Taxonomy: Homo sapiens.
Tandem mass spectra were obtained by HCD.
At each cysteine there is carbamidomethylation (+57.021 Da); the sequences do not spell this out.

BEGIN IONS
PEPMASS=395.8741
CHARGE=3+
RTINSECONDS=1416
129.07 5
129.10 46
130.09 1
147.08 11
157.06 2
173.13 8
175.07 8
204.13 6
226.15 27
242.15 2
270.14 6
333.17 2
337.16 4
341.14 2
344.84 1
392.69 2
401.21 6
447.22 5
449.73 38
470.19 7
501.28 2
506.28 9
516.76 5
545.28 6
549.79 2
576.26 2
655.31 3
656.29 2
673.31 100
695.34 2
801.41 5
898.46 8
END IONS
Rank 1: SSIPKPENEGK - confident
Mods: none
Calculated mass: 1184.6037 Da
Cleavages seen: 9 of 10
Source protein: Phospholipase A and acyltransferase 5 (PLAAT5, Q96KN8)
Species: Homo sapiens
Neutral mass: 1184.600 Da
Order taken from the database: G10-K11
Annotation: 129.10 -> y1-H2O, 130.09 -> y1-NH3, 147.08 -> a2, 157.06 -> b2-H2O, 175.07 -> b2, 204.13 -> y2, 226.15 -> internal-PK, 270.14 -> b3-H2O, 333.17 -> y3, 337.16 -> y6^2, 341.14 -> internal-PEN, 392.69 -> y7-NH3^2, 401.21 -> y7^2, 447.22 -> y4, 449.73 -> y8^2, 470.19 -> internal-PENE, 506.28 -> y9^2, 549.79 -> y10^2, 576.26 -> y5, 655.31 -> y6-H2O, 656.29 -> y6-NH3, 673.31 -> y6, 695.34 -> internal-PKPENE, 801.41 -> y7, 898.46 -> y8